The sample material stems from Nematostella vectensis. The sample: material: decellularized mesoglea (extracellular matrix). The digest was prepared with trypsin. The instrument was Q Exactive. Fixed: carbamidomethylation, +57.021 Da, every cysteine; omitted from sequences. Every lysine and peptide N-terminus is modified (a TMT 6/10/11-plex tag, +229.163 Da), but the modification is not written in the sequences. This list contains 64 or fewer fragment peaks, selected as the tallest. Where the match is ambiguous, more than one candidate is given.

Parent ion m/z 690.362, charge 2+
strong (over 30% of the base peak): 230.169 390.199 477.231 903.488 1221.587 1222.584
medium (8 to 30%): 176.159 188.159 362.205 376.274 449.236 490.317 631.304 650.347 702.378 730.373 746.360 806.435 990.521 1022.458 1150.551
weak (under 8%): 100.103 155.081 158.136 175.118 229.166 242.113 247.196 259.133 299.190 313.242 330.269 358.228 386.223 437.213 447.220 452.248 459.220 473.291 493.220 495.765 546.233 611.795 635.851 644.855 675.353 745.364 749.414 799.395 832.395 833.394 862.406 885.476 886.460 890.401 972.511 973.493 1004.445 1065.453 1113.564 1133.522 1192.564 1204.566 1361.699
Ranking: {"CSPGVCNK": "99%"}
Theoretical neutral mass: 1378.7103 Da
Cleavages seen: 7 of 7
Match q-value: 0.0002
Annotated peaks: 230.17 -> whole tag | 903.49 -> y6+ | 390.20 -> b1+ | 477.23 -> b2+ | 990.52 -> y7+ | 650.35 -> y3+ | 362.21 -> a1+ | 449.24 -> a2+ | 376.27 -> y1+ | 730.37 -> b5+ | 490.32 -> y2+ | 631.30 -> b4+ | 702.38 -> a5+ | 806.44 -> y5+ | 1004.45 -> b7+ | 452.25 -> y6++ | 890.40 -> b6+ | 749.41 -> y4+ | 459.22 -> b2-H2O+ | 886.46 -> y6-NH3+ | 972.51 -> y7-H2O+ | 473.29 -> y2-NH3+ | 155.08 -> int PG | 242.11 -> int SPG | 495.77 -> y7++ | 862.41 -> a6+ | 973.49 -> y7-NH3+